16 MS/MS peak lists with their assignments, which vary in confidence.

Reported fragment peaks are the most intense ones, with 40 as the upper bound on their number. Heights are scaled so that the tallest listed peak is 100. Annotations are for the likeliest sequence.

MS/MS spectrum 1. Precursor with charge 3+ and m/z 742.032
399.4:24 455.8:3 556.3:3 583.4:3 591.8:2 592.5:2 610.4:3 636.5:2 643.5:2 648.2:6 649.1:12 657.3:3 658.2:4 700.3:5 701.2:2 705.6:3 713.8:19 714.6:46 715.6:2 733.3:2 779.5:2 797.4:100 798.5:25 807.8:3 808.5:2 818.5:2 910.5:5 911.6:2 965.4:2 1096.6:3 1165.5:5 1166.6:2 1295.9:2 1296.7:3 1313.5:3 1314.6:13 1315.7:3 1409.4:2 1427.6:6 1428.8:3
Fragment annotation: none made
Match: no reliable match

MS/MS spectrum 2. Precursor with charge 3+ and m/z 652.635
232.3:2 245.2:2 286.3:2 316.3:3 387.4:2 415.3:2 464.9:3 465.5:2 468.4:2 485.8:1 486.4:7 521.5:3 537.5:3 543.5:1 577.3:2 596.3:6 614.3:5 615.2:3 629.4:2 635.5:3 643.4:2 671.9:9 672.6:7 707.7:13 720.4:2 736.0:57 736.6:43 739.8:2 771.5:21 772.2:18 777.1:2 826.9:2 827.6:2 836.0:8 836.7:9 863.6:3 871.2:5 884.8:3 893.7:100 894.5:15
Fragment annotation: none made
Match: no reliable match

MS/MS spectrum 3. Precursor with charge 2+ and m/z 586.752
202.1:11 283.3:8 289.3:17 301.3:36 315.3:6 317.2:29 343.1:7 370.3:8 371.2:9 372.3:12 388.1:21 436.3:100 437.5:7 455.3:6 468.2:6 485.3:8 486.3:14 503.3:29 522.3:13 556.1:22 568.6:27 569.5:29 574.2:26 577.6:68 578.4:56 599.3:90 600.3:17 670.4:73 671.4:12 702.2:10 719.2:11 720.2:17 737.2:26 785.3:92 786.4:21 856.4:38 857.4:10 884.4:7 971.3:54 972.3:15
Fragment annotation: none made
Match: unassigned

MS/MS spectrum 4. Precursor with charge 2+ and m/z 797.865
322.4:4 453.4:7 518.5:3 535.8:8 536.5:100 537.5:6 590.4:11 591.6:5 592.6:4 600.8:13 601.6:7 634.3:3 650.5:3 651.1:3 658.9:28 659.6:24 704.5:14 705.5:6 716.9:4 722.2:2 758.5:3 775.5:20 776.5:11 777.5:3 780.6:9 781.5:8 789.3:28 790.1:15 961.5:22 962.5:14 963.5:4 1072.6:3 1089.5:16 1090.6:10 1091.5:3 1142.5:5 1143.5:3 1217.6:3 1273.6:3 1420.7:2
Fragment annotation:
  322.4 y2+ +FR
  453.4 y3+ +M
  590.4 y4+ +H
  704.5 y5+ +N
  775.5 y6+ +A
  961.5 y7+ +W
  1089.5 y8+ +Q
  1217.6 y9+ +Q
  658.9 y10++ +V
  634.3 b5+
  1142.5 b9+
  1273.6 b10+ +M
  1420.7 b11+ +F
  758.5 y6-NH3+
  1072.6 y8-NH3+
  536.5 y8-H2O++
  591.6 y4+ isotope
  705.5 y5+ isotope
  776.5 y6+ isotope
  962.5 y7+ isotope
  1090.6 y8+ isotope
  1143.5 b9+ isotope
Match: YDVQQWANHMFR, very strong
Elemental formula: C72H99N21O19S
Share of listed intensity explained: 66%
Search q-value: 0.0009
From protein: Glucosylglycerol-phosphate synthase (ggpS, O65979)
Location: 474-485

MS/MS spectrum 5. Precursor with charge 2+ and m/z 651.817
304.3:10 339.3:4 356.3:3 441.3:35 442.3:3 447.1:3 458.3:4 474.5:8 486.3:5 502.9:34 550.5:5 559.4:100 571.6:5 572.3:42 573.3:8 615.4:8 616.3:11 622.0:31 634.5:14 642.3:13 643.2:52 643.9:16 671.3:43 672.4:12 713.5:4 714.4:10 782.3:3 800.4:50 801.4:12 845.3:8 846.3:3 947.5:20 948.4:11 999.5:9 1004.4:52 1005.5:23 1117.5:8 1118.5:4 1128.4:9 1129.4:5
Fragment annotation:
  304.3 y2+ +ER
  441.3 y3+ +H
  572.3 y4+ +M
  671.3 y5+ +V
  800.4 y6+ +E
  947.5 y7+ +F
  474.5 y7++
  1004.4 y8+ +G
  502.9 y8++
  1117.5 y9+ +L
  559.4 y9++
  616.3 y10++ +N
  356.3 b4+
  999.5 b9+
  1128.4 b10+ +E
  782.3 y6-H2O+
  550.5 y9-H2O++
  339.3 b4-NH3+
  486.3 b5-NH3+
  615.4 b6-NH3+
  713.5 b7-H2O+
  714.4 b7-NH3+
  643.2 p-H2O++
  442.3 y3+ isotope
  573.3 y4+ isotope
  672.4 y5+ isotope
  801.4 y6+ isotope
  948.4 y7+ isotope
  1005.5 y8+ isotope
  1118.5 y9+ isotope
  1129.4 b10+ isotope
Match: ANLGFEVMHER, very strong
Elemental formula: C56H87N17O17S
Share of listed intensity explained: 86%
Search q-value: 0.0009

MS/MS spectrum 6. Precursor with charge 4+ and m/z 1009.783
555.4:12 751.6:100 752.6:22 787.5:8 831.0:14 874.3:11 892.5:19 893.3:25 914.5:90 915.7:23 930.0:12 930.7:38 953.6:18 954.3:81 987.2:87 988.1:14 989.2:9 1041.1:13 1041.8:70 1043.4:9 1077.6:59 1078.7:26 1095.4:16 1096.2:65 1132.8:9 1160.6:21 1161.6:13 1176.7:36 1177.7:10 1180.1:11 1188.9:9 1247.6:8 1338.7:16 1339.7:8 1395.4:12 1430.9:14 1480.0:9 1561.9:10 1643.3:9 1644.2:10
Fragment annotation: none made
Match: no peptide assigned

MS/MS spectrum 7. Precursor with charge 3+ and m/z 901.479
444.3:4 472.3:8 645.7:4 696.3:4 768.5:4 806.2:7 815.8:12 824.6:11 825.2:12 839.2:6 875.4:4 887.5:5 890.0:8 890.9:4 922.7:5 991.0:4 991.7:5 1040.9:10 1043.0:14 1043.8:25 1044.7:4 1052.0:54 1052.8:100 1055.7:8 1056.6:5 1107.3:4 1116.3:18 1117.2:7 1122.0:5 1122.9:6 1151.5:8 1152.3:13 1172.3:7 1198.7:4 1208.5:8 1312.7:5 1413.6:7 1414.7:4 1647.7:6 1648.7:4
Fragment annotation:
  1198.7 y10+
  1312.7 y11+ +N
  1413.6 y12+ +T
  1647.7 y14+ +PH
  824.6 y14++
  1052.0 y19++
  1116.3 y20++ +K
  1151.5 y21++ +A
  1208.5 y22++ +L
  472.3 b5+
  1055.7 b11+
  645.7 b13++ +PH
  991.0 b19++
  1040.9 b20++ +V
  1122.0 b21++ +Y
  1043.0 y19-H2O++
  1107.3 y20-H2O++
  815.8 y14-H2O++ or y14-NH3++
  1056.6 b11+ isotope
  1414.7 y12+ isotope
  1648.7 y14+ isotope
Match: GMVLAKPGSITPHTNFEAEVYVLTK, very strong
Elemental formula: C123H196N30O36S
Share of listed intensity explained: 47%
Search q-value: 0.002
From protein: Elongation factor Tu (tuf, B1XI63)
Location: 300-324

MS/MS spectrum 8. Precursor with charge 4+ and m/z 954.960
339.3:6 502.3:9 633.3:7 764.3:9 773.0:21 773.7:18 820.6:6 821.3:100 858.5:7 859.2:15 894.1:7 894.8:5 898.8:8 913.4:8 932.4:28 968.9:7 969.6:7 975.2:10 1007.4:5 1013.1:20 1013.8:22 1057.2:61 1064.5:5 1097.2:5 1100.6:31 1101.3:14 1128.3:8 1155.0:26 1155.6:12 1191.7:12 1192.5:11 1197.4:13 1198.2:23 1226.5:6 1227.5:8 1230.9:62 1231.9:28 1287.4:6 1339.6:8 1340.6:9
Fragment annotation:
  773.0 y12++
  894.8 y14++ +KD
  1097.2 y17++ +EFE
  1230.9 y20++ +PGI
  1287.4 y21++ +I
  858.5 y21+++
  1013.1 y25+++
  1100.6 y27+++ +MM
  1155.0 y28+++ +Y
  1197.4 y29+++ +Q
  339.3 b3-NH3+
  502.3 b4-NH3+
  633.3 b5-NH3+
  764.3 b6-NH3+
  1064.5 b9-NH3+
  1226.5 b10-H2O+
  1339.6 b11-H2O+
  1128.3 b19-H2O++
Match: QVQYMMDQGYIPGIEFEKDPTPELHHWTLWK, strong
Elemental formula: C177H254N42O49S2
Share of listed intensity explained: 38%
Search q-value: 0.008
From protein: Ribulose bisphosphate carboxylase small subunit (cbbS, Q44178)
Location: 27-57

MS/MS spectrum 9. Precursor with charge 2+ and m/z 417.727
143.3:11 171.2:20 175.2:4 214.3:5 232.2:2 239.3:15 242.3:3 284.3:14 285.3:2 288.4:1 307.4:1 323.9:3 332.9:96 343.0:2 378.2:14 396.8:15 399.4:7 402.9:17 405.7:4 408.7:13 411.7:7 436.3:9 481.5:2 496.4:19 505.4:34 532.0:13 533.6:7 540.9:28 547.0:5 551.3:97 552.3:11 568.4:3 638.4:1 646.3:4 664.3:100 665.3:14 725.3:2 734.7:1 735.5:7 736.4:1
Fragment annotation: none made
Match: no reliable match

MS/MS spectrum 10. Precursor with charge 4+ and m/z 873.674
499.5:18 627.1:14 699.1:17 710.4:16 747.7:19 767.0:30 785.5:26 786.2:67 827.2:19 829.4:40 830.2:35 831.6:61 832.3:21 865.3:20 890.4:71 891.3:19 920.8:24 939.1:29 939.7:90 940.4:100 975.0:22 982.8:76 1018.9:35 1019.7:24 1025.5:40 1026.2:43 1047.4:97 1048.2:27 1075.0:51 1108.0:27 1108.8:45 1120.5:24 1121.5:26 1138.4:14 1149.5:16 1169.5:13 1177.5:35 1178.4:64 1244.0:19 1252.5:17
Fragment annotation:
  499.5 y4+
  939.7 y16++
  975.0 y17++ +A
  1018.9 y18++ +S
  1047.4 y19++ +G
  747.7 y20+++ +F
  785.5 y22+++ +GG
  829.4 y23+++ +M
  1025.5 y28+++
  1108.0 y30+++ +TF
  1138.4 b10+
  1252.5 b12+ +GG
  1120.5 b10-H2O+ or y20++
  1177.5 y10+ or y22++
Match: VATFEEGC(cam)LMGGFGSAVC(cam)EALQDHDVLVPVKR, strong
Elemental formula: C151H239N41O48S3
Share of listed intensity explained: 35%
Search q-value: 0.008
From protein: 1-deoxy-D-xylulose-5-phosphate synthase (dxs, B1XKC5)
Location: 560-591

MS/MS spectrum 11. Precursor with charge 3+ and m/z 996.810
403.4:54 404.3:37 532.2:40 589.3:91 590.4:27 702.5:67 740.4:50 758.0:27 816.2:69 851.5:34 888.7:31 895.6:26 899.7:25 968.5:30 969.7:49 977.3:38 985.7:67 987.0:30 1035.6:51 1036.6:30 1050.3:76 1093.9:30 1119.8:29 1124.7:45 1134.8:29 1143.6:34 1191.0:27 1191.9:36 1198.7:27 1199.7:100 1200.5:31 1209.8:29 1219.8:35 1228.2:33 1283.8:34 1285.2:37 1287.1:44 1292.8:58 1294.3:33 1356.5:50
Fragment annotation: none made
Match: no peptide assigned

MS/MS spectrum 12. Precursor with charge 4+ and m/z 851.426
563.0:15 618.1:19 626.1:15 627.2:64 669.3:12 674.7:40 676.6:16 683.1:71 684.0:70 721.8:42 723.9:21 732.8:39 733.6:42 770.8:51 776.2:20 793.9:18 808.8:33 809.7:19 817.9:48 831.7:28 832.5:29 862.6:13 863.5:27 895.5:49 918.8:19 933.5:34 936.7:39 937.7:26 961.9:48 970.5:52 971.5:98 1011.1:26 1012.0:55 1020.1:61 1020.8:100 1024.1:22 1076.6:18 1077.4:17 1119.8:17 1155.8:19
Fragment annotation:
  721.8 y7+
  808.8 y8+ +S
  936.7 y9+ +Q
  862.6 y18++
  732.8 b14++
  776.2 b15++ +S
  1119.8 b22++
  683.1 b13++ or y14++
  1020.1 y21++ or b20++
  809.7 y8+ isotope
  937.7 y9+ isotope
Match: IVSIRPAEDAAQIVSEGQSSAQASAQSPMASSTK, strong
Elemental formula: C140H236N42O54S
Share of listed intensity explained: 26%
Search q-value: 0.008
From protein: Ferredoxin--NADP reductase (petH, P31973)
Location: 68-101

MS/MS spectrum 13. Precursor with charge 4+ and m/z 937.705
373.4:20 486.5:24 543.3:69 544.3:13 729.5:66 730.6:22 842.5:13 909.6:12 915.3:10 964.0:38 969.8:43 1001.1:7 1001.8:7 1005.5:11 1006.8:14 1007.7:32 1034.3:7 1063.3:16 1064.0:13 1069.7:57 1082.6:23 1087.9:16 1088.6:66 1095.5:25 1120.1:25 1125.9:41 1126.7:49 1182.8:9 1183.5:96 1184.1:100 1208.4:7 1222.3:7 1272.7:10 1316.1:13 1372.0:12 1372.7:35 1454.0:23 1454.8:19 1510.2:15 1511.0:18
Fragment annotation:
  373.4 y3+ +PTR
  486.5 y4+ +L
  543.3 y5+ +G
  729.5 y6+ +W
  842.5 y7+ +I
  1095.5 y29+++
  1183.5 y31+++ +YT
  1182.8 b11+
  1316.1 b24++
  915.3 b25+++ +I
  1454.0 b26++ +Y
  969.8 b26+++
  1510.2 b27++ +I
  1088.6 b29+++ +WG
  1005.5 y8+ or b18++
  544.3 y5+ isotope
  730.6 y6+ isotope
Match: SIYTPDLATYGADDKFNHESAEGFIYIWGLPTR, strong
Elemental formula: C173H247N41O53
Share of listed intensity explained: 49%
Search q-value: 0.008
From protein: Argininosuccinate synthase (argG, B1XN65)
Location: 360-392

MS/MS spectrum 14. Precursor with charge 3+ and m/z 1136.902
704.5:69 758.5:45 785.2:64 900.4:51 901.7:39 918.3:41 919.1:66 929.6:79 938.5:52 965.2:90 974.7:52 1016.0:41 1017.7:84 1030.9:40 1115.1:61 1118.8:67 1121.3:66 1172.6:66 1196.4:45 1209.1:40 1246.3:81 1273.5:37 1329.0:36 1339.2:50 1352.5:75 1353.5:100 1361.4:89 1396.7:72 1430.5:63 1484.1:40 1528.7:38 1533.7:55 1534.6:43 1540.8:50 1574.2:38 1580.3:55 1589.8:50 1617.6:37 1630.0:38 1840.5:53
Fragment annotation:
  704.5 y7+
  918.3 y9+ +DV
  1017.7 y10+ +V
  938.5 y18++
  1209.1 y24++
  1484.1 y29++
  1246.3 b24++
  1353.5 b26++ +DV
  1396.7 b27++ +S
  1589.8 b31++
  1580.3 b31-H2O++
  1533.7 b15+ or y30++
Match: LDDVSGYELGQAITANIFEAGQVVDVSGNTIGR, weak

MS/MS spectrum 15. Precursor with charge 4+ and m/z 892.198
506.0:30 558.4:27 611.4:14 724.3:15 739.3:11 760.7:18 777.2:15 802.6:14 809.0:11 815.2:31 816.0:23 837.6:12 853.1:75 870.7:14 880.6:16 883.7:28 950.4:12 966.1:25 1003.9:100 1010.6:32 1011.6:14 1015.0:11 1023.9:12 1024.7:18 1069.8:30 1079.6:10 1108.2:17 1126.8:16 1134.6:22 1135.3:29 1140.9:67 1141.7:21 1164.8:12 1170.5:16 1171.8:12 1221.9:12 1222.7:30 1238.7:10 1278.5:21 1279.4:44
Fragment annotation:
  558.4 y5+
  1010.6 y9+
  506.0 y9++
  1238.7 y11+ +DL
  760.7 y14++ +PAI
  1171.8 y22++
  880.6 b15++
  1023.9 b18++ +EGT
  1108.2 b20++ +PA
  739.3 b20+++
  1164.8 b21++ +I
  1221.9 b22++ +D
  815.2 b22+++
  1278.5 b23++ +L
  853.1 b23+++
  966.1 b26+++ +PNQ
  1140.9 b31+++
  1015.0 b18-H2O++
  1003.9 y19++ or b27+++
  1011.6 y9+ isotope
Match: RHEFDHVGVFTFSAEEGTPAIDLPNQLPQSVK, strong
Elemental formula: C160H241N43O50
Share of listed intensity explained: 58%
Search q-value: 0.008
From protein: Ribosomal protein uS12 methylthiotransferase RimO (rimO, B1XPZ7)
Location: 321-352

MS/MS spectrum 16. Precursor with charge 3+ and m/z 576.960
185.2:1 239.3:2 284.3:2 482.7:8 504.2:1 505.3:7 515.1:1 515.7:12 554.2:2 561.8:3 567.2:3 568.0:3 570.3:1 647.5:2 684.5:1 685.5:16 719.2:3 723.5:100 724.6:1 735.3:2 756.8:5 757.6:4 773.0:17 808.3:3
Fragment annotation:
  723.5 y11++
  482.7 y11+++
  773.0 y12++ +V
  515.7 y12+++
  284.3 b3+ +IAV
Match: IAVPC(cam)WFVTHQSQR, strong
Elemental formula: C78H117N23O20S
Share of listed intensity explained: 69%
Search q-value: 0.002
From protein: Polyketide synthase (SYNPCC7002_A1173, A0ACD6B8F3)
Location: 1679-1692

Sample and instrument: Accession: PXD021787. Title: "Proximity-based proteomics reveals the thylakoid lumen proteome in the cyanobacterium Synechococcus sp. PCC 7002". The study's record names Synechococcus sp. and Picosynechococcus sp. PCC 7002. APEX2 proximity labelling was used to map the thylakoid lumen proteome of the cyanobacterium Synechococcus sp. PCC 7002. Biotinylated proteins from cells expressing lumen-targeted PsbU-APEX2 were compared with those from cells expressing cytoplasmic GFP-APEX2 (two independent samples each) by label-free proteomics. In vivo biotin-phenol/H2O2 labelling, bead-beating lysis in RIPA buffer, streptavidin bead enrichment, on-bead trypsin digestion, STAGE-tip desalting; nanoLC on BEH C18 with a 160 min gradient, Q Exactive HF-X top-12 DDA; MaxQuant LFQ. For digestion, trypsin was used. Acquisition instrument: Q Exactive HF-X. Fragment m/z values are accurate only to about 0.5.